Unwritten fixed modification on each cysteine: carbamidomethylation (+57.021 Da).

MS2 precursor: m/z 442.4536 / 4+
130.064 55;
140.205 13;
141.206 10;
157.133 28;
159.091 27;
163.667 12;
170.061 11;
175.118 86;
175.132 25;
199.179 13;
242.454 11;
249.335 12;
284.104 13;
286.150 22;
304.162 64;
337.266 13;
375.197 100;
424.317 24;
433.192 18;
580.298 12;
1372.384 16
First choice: not identified

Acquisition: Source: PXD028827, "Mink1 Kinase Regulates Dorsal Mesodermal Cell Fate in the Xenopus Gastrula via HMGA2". Sample origin: Xenopus tropicalis. The sample: material: whole embryo lysate, soluble fraction; genotype: mink1 crispant; treatment: Cas9 with mink1 sgRNA injection; time: stage 12. Instrument = LTQ Orbitrap Elite.